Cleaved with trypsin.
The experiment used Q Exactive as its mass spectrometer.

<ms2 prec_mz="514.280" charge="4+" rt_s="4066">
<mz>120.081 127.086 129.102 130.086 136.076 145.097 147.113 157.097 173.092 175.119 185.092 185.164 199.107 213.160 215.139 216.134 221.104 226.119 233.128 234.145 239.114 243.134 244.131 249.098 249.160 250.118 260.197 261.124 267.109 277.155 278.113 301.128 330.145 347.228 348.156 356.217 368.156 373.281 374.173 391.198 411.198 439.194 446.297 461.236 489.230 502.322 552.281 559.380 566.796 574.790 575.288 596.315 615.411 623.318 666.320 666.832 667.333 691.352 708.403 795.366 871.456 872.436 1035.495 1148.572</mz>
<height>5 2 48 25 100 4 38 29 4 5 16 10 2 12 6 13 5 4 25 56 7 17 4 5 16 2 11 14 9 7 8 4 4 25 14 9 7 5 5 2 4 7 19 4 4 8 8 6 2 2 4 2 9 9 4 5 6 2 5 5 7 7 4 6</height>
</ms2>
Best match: SPYIDKITHYNYLVLSK (near certain)
Formula: C97H148N22O27
Intensity explained: 74%
Bonds covered: 9 of 16
Neutral mass: 2053.091 Da
Order taken from the database: S1-P2, D5-N11
Assigned peaks:
* 129.102 = y1-18
* 130.086 = y1-17
* 136.076 = Imm-Y
* 147.113 = y1
* 157.097 = a2
* 185.092 = b2
* 185.164 = internal LV-28
* 213.160 = internal LV
* 215.139 = y4-17(2+)
* 216.134 = y2-18
* 221.104 = internal TH-18
* 233.128 = internal PY-28
* 234.145 = y2
* 239.114 = internal TH
* 244.131 = internal DK
* 249.160 = internal YI-28
* 250.118 = internal YN-28
* 261.124 = internal PY
* 277.155 = internal YI
* 278.113 = internal YN
* 301.128 = internal HY
* 330.145 = b3-18
* 347.228 = y3
* 348.156 = b3
* 391.198 = internal NYL
* 446.297 = y4
* 461.236 = b4
* 489.230 = internal PYID
* 559.380 = y5
* 666.832 = b11(2+)
* 667.333 = b11(2+) 13C